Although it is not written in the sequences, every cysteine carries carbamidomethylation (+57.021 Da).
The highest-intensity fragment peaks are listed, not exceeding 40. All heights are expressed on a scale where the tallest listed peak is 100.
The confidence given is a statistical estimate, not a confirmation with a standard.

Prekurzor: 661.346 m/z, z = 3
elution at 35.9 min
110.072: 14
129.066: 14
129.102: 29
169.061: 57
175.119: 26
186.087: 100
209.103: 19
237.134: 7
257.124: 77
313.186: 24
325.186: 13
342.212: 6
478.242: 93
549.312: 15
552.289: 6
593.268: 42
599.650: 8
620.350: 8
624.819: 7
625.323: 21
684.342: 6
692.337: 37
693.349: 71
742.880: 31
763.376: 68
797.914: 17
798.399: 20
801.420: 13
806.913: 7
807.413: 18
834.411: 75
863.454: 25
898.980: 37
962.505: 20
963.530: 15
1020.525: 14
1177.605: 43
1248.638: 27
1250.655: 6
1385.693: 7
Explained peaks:
y1 175.119
y4 478.242
y5 593.268
y6 692.337
y7 763.376
y8 834.411
y9 962.505
y12 1177.605
y13 1248.638
y13++ 624.819
y14 1385.693
y14++ 693.349
y15++ 742.880
y16++ 806.913
y17++ 863.454
y18++ 898.980
y18+++ 599.650
b2 186.087
b3 257.124
b11 1020.525
y14-H2O++ 684.342
y16-H2O++ 797.914
y16-NH3++ 798.399
b2-NH3 169.061
internal AG 129.066
internal HA 209.103
internal VH 237.134
internal QAL 313.186
internal AKAA 342.212
immonium H 110.072
Potential peptides:
1) GQALQVHAGSAKAAVDAMTR	99%
Protein: Peroxisomal 2,4-dienoyl-CoA reductase [(3E)-enoyl-CoA-producing] (DECR2, Q9NUI1)

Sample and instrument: Organism of origin: Homo sapiens. The protease here was trypsin. Precursor fragmentation: HCD.